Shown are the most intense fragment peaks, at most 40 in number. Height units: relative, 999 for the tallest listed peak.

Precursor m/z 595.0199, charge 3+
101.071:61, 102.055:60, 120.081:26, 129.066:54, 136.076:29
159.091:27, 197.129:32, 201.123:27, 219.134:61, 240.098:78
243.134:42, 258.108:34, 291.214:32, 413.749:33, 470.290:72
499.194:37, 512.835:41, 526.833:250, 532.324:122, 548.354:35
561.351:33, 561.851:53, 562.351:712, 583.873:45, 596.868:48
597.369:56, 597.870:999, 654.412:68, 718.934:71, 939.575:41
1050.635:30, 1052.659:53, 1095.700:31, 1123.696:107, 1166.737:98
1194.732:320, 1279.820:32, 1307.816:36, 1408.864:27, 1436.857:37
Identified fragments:
219.134 → y2
413.749 → b6++
939.575 → b7
470.290 → b7++
1052.659 → b8
526.833 → b8++
1123.696 → b9
562.351 → b9++
1194.732 → b10
597.870 → b10++
1307.816 → b11
654.412 → b11++
1436.857 → b12
718.934 → b12++
201.123 → y2-H2O
1095.700 → a9
1166.737 → a10
1279.820 → a11
1408.864 → a12
240.098 → internal EQ-H2O
243.134 → internal EL
258.108 → internal EQ
101.071 → Q immonium
102.055 → E immonium
Best hit: [+144.1021]-SVLRPELLAAIEQLS
Confidence: 0.99
Modifications: an iTRAQ 4-plex tag on the N-terminus
Elemental formula: C77[13C]3H139N20[15N]O24
Share of listed intensity explained: 83%
Bonds covered: 8 of 14
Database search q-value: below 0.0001
Protein match: UBX domain-containing protein 6 (Ubxn6, Q99PL6)
Protein positions: 428-442
Species: Mus musculus
Neutral mass: 1782.038 Da

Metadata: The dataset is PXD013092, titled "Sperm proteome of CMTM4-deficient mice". Sample source (organism): Mus musculus. Sample details: material: sperm; itraq mix: Cmtm4 knockout and wild type. Protease: trypsin. Spectra were acquired on Q Exactive.